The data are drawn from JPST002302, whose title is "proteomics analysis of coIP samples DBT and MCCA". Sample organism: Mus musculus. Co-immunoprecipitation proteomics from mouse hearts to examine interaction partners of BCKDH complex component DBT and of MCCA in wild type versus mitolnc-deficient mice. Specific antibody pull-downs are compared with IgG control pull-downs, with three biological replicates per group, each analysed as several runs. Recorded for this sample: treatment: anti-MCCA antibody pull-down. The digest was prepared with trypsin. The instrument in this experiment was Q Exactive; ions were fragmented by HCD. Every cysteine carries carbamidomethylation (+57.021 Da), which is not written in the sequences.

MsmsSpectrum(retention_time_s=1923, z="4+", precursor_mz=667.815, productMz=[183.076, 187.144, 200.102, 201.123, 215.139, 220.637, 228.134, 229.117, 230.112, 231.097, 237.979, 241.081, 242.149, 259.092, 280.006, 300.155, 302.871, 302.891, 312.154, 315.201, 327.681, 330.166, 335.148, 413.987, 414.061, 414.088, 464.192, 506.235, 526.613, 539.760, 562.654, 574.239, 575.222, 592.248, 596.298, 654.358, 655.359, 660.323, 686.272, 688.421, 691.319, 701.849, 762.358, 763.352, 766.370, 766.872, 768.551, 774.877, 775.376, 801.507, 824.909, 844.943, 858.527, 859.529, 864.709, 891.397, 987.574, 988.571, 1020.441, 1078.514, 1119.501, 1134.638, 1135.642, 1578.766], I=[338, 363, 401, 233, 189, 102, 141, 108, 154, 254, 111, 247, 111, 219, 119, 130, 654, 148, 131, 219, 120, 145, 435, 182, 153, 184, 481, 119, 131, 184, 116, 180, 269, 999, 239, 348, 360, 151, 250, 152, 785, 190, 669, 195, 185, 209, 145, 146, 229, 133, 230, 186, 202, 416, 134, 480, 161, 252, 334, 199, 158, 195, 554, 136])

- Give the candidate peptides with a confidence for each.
  KKM[Oxidation]ESDLTQ[Deamidated]LQTEVEEAVQECR
Confidence in the match: 90%

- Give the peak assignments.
  187.144  internal LT-CO
201.123  internal DL-CO
215.139  internal LT
228.134  internal VQ
229.117  internal DL
230.112  internal QT
231.097  internal TQ[Deamidated]
241.081  internal EE-H2O
242.149  internal LQ
259.092  internal EE
300.155  internal EAV
312.154  internal DLT-H2O
330.166  internal DLT
335.148  y2
464.192  y3
539.760  b9^2
574.239  y4-H2O
575.222  y4-NH3
592.248  y4
596.298  b10^2
660.323  b11^2
691.319  y5
701.849  b12-H2O^2
762.358  y6
766.370  b13-H2O^2
766.872  b13-NH3^2
775.376  b13^2
824.909  b14^2
891.397  y7
1020.441  y8
1078.514  b9
1119.501  y9

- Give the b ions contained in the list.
  b9, b10, b11, b13 and b14.

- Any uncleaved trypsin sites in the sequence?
  2 altogether: after K1 and K2.

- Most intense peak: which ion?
  The peak at m/z 592.248 is assigned to y4, which represents the last 4 residues (QECR), charge 1+.

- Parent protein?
  Myosin-6 (Myh6, Q02566), residues 1730 to 1751.